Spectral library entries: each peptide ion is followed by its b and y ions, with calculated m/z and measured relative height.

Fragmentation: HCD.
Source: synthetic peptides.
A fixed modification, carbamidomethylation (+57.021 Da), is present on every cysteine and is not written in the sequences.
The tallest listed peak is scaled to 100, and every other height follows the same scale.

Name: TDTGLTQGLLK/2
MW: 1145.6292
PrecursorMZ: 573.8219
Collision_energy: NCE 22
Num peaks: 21
147.113 20 y1
217.082 95 b2
260.197 22 y2
318.130 32 b3
373.281 3 y3
375.151 13 b4
386.750 2 y7(2+)
430.302 20 y4
465.785 82 y9(2+)
488.235 33 b5
523.298 5 y10(2+)
558.361 22 y5
589.283 5 b6
659.409 100 y6
717.341 3 b7
772.493 25 y7
829.514 70 y8
887.447 8 b9
930.562 93 y9
1000.531 7 b10
1045.589 7 y10

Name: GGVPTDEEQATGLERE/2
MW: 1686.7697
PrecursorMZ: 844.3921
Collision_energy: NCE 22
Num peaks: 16
214.119 2 b3
304.162 2 y2
433.204 2 y3
603.310 4 y5
656.289 1 b7
704.357 4 y6
737.836 100 y13(2+)
770.866 2 b15(2+)
775.394 4 y7
787.371 3 y14(2+)
903.453 2 y8
984.427 1 b10
1032.496 2 y9
1161.538 1 y10
1276.565 1 y11
1474.666 4 y13

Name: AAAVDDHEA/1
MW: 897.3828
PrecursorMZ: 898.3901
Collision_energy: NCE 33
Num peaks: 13
143.081 12 b2
214.119 37 b3
313.187 14 b4
356.156 98 y3
428.214 7 b5
471.183 43 y4
543.241 13 b6
586.210 52 y5
680.300 100 b7
685.279 26 y6
756.316 23 y7
809.342 81 b8
827.353 11 y8

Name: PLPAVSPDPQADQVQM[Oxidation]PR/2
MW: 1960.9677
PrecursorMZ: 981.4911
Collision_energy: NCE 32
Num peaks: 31
175.119 1 y1
211.144 32 b2
272.172 17 y2
308.197 13 b3
379.234 40 b4
419.207 6 y3
478.302 17 b5
547.266 8 y4
565.334 16 b6
593.288 37 y10(2+)
646.334 6 y5
650.801 3 y11(2+)
699.328 21 y12(2+)
742.844 21 y13(2+)
774.393 22 y6
777.414 5 b8
792.378 4 y14(2+)
876.423 60 y16(2+)
889.420 10 y7
932.965 6 y17(2+)
960.457 13 y8
1088.515 4 y9
1185.568 100 y10
1188.589 1 b12
1300.595 7 y11
1316.648 3 b13
1397.648 68 y12
1484.680 46 y13
1583.748 9 y14
1654.785 4 y15
1751.838 6 y16

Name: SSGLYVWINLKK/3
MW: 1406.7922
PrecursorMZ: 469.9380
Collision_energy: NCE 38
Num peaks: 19
147.113 28 y1
175.071 41 b2
232.093 27 b3
251.671 1 y4(2+)
275.208 54 y2
308.213 2 y5(2+)
345.177 19 b4
388.292 27 y3
401.253 7 y6(2+)
450.787 5 y7(2+)
502.335 75 y4
508.240 7 b5
532.319 2 y8(2+)
607.309 2 b6
615.419 75 y5
793.388 2 b7
801.498 100 y6
900.567 38 y7
1063.630 13 y8